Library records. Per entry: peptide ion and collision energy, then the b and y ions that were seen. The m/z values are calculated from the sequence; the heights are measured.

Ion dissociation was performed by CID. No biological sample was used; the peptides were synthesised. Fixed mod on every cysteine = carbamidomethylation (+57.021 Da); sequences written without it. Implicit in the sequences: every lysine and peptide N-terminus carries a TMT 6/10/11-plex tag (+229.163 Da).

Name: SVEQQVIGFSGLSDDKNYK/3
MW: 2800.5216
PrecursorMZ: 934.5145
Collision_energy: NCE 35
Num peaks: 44
317.2022 40 b1
376.2757 190 y1
416.2707 110 b2
505.8236 999 y4++
539.3391 100 y2
545.3132 220 b3
563.3370 679 y5++
620.8505 80 y6++
653.3820 90 y3
664.3665 100 y7++
673.3718 150 b4
720.9086 20 y8++
749.4193 140 y9++
792.9353 90 y10++
801.4304 340 b5
866.4695 150 y11++
894.9803 330 y12++
900.4988 410 b6
951.5223 250 y13++
1001.0565 290 y14++
1010.6399 120 y4
1013.5829 310 b7
1065.0858 130 y15++
1070.6044 140 b8
1075.0807 50 b16++
1125.6669 110 y5
1129.1151 140 y16++
1132.1022 120 b17++
1193.6364 170 y17++
1213.6338 70 b18++
1217.6727 80 b9
1240.6937 70 y6
1243.1705 150 y18++
1304.7048 110 b10
1327.7258 120 y7
1361.7262 20 b11
1440.8098 20 y8
1474.8103 80 b12
1497.8313 60 y9
1584.8634 80 y10
1676.8693 170 b14
1788.9532 60 y12
1791.8962 210 b15
1902.0374 20 y13

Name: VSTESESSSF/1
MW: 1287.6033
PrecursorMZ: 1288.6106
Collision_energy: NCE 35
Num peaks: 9
416.2707 158 b2
517.3184 231 b3
646.3609 967 b4
733.3929 431 b5
862.4355 999 b6
949.4676 547 b7
960.3793 21 y9
1036.4996 368 b8
1123.5316 189 b9

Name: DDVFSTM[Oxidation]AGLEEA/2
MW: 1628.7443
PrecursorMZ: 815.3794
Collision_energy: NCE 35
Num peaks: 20
345.1971 630 b1
348.1401 22 y3
460.2241 65 b2
518.2457 65 y5
559.2925 217 b3
589.2828 130 y6
706.3609 999 b4
736.3182 456 y7
793.3929 608 b5
837.3658 65 y8
894.4406 130 b6
924.3979 130 y9
1041.4761 304 b7
1071.4663 130 y10
1112.5132 174 b8
1169.5345 130 b9
1170.5347 65 y11
1282.6187 282 b10
1285.5616 478 y12
1411.6613 130 b11

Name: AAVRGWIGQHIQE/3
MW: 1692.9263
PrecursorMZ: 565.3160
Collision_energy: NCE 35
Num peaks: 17
276.1190 73 y2
314.2106 15 b4++
372.2444 29 b2
389.2031 44 y3
471.3128 15 b3
492.3030 44 b7++
505.7563 15 y8++
520.8138 73 b8++
526.2620 44 y4
534.2671 103 y9++
584.8431 191 b9++
653.3725 852 b10++
654.3206 191 y5
697.3704 44 y12++
709.9146 999 b11++
711.3420 235 y6
773.9438 15 b12++

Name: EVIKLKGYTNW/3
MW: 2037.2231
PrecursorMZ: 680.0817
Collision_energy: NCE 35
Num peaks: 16
359.2128 266 b1
458.2812 266 b2
464.8152 333 b4++
521.3572 266 b5++
571.3653 200 b3
699.9862 400 b6++
728.4969 200 b7++
734.4398 266 y8++
790.9819 400 y9++
810.0286 400 b8++
840.5161 999 y10++
860.5524 200 b9++
917.5739 666 b10++
997.5305 133 y6
1041.7073 67 b5
1110.6145 133 y7

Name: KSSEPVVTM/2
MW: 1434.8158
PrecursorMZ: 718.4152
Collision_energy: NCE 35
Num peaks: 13
251.1060 20 y2
445.7710 220 b4++
494.2974 210 b5++
543.8316 849 b6++
546.2956 40 y5
587.4281 30 b1
593.3658 999 b7++
643.8896 460 b8++
674.4601 10 b2
761.4922 20 b3
890.5347 180 b4
1086.6559 80 b6
1185.7244 70 b7

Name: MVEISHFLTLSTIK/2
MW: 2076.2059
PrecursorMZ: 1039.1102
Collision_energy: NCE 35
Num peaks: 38
361.2107 260 b1
376.2757 649 y1
460.2791 190 b2
489.3598 160 y2
537.2862 110 b7++
576.3655 20 y8++
589.3217 999 b3
590.4075 450 y3
593.8282 40 b8++
644.8950 80 y9++
677.4395 619 y4
688.4109 20 y10++
700.8941 100 b10++
702.4058 599 b4
744.4101 30 b11++
744.9530 90 y11++
789.4378 529 b5
790.5236 440 y5
794.9340 60 b12++
809.4743 80 y12++
851.4760 80 b13++
859.0085 90 y13++
891.5712 539 y6
926.4967 509 b6
1004.6553 739 y7
1073.5651 490 b7
1151.7238 549 y8
1186.6492 350 b8
1287.6969 120 b9
1288.7826 490 y9
1375.8147 629 y10
1400.7809 130 b10
1487.8130 80 b11
1488.8987 250 y11
1588.8606 20 b12
1617.9413 170 y12
1701.9447 130 b13
1717.0098 60 y13